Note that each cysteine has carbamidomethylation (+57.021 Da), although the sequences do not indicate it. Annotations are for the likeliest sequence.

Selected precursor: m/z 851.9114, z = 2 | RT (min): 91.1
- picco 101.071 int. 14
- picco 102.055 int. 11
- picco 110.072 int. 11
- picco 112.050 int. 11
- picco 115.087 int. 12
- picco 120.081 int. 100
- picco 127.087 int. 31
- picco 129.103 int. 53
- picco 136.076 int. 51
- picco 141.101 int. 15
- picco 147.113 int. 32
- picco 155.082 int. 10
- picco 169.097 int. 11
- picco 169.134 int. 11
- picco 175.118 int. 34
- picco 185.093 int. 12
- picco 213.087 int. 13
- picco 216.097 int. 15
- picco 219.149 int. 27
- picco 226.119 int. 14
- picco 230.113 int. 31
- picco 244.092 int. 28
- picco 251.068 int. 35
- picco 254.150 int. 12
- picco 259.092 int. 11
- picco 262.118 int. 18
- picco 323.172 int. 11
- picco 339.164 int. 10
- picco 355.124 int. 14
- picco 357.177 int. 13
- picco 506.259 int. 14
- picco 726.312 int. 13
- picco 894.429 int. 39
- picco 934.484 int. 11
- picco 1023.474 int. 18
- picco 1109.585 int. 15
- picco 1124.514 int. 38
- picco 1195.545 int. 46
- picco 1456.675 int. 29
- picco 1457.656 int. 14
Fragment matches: [(175.118, "y1 +R"), (506.259, "y4 +TET"), (894.429, "y8"), (1023.474, "y9 +E"), (1124.514, "y10 +T"), (1195.545, "y11 +A"), (1456.675, "y14 +GGF"), (219.149, "a2"), (262.118, "int(FGG)"), (102.055, "Imm-E"), (120.081, "Imm-F")]
Call: VFGGFATEGTVMTETR
ID confidence: 90%
PTMs: none | Cleavages seen: 7 of 15 | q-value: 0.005 | Protein's organism: Chlorella vulgaris | Residues the ladder does not order: V1-F2, G3-F5, G9-M12, T13-T15

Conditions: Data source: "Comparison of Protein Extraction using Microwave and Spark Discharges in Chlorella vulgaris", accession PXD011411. The sample analysed here came from Chlorella vulgaris. Conditions of this sample: material: whole cells; treatment: spark discharge; extract: pellet; time: directly processed. Proteins were subjected to digestion with trypsin. The fragmentation method was HCD, and the measurements were made on Q Exactive.